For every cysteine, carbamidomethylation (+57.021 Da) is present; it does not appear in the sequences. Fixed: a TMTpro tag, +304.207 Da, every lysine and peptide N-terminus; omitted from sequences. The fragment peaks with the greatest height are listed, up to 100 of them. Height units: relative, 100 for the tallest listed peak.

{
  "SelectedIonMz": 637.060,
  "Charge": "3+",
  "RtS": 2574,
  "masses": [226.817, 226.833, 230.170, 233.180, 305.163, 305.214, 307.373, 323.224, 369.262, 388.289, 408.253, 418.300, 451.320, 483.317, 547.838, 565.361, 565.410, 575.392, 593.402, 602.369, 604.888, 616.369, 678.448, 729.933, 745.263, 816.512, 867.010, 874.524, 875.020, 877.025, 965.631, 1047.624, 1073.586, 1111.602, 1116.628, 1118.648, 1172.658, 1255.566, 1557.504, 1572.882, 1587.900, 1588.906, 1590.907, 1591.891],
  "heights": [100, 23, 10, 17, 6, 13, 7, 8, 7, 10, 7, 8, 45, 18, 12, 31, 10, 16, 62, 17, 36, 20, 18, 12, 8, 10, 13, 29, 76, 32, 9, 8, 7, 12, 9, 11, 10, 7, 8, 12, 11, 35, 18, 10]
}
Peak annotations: 451.320 y1, 565.361 y2, 678.448 y3, 408.253 y4++, 1073.586 y6, 1172.658 y7, 369.262 b1++, 965.631 b3, 483.317 b3++, 547.838 b4++, 616.369 b5++, 729.933 b7++, 305.214 whole tag
Candidate sequences:
1. KVQ(+0.98)EHLNK (prob. 0.99)
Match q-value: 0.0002
Observed mass: 1908.158 Da
Order not shown by the fragments: none

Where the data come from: Cleaved with trypsin. The spectra were recorded on Orbitrap Fusion Lumos.